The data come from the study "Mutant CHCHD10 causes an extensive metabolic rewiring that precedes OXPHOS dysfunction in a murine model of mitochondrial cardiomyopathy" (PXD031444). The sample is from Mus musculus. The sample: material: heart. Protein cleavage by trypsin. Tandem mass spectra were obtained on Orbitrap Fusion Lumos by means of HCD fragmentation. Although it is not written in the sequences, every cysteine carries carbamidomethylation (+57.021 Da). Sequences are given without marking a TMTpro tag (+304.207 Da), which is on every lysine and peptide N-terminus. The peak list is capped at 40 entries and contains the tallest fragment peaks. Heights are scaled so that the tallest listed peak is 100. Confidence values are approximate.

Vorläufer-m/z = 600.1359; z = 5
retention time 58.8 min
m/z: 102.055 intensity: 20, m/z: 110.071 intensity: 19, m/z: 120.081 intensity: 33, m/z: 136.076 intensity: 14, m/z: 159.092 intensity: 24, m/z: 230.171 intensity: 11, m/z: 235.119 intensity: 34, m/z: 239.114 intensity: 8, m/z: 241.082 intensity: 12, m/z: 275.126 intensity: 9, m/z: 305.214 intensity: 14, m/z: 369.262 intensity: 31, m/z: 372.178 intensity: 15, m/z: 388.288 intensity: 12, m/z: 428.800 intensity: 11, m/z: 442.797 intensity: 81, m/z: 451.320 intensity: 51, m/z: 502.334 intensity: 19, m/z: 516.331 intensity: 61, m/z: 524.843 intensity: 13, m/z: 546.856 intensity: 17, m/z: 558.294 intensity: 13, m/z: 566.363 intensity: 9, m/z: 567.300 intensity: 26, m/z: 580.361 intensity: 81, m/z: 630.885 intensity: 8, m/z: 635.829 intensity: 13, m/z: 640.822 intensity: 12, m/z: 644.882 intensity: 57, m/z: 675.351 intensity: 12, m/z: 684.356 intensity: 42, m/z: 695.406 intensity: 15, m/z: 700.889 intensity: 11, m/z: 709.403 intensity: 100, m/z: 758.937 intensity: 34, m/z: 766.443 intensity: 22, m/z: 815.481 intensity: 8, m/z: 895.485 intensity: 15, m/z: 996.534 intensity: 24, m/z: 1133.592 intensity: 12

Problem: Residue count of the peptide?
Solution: Peptide length = 16 residues.

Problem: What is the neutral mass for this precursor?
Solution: By the relation M = (m/z − 1.00728) × 5, M is 2995.643 Da.

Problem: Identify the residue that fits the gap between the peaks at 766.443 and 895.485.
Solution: The peaks are 129.042 apart, matching glutamate (E) with residue mass 129.043.

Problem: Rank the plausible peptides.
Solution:
1) KFFQEEVIPHHTEWEK | 99%

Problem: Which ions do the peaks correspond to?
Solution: 102.055 (imm E); 110.071 (imm H); 120.081 (imm F); 159.092 (imm W); 235.119 (int(PH)); 239.114 (int(HT)); 275.126 (int(HH)); 305.214 (intact tag); 369.262 (b1++); 372.178 (int(PHH)); 442.797 (b2++); 451.320 (y1); 516.331 (b3++); 558.294 (y6-H2O++); 567.300 (y6++); 580.361 (y2); 635.829 (y7++); 644.882 (b5++); 675.351 (y8-H2O++); 684.356 (y8++); 700.889 (b6-NH3++); 709.403 (b6++); 758.937 (b7++); 766.443 (y3); 815.481 (b8++); 895.485 (y4); 996.534 (y5); 1133.592 (y6)

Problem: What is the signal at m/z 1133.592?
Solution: At m/z 1133.592 the ion is y6, which denotes the last 6 residues (HTEWEK), charge 1+.